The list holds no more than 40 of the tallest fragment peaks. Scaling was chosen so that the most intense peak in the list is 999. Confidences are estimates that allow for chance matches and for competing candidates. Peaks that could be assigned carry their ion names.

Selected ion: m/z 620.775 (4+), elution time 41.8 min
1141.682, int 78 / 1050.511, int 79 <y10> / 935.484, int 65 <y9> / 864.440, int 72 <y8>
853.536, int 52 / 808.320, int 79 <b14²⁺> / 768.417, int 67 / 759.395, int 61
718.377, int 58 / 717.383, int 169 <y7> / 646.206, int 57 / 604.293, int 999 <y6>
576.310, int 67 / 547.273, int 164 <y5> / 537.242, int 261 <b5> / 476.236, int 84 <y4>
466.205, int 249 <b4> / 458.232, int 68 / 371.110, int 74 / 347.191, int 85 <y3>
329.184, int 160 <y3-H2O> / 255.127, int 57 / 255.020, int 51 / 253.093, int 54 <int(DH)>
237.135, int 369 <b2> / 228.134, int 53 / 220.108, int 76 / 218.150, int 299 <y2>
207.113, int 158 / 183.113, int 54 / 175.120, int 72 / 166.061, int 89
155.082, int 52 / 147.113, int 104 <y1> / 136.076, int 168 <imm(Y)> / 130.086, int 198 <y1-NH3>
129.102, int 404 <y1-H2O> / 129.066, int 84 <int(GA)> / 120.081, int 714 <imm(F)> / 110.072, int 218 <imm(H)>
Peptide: VHNDAQSFDYDHDAFLGAEEAK via the M+1 peak
Probability correct: 90%
PTMs: none | Formula: C108H151N29O39 | Monoisotopic mass: 2478.0724 Da | Intensity explained: 80% | From protein: Calumenin (CALU, O43852) | Precursor neutral mass: 2479.071 Da (M+1 peak) | Stretches of unproven order: V1-H2, N3-D4, Q6-H12

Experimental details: Taxon: Homo sapiens. Enzymatic digestion was performed using trypsin. The spectra were recorded with HCD fragmentation.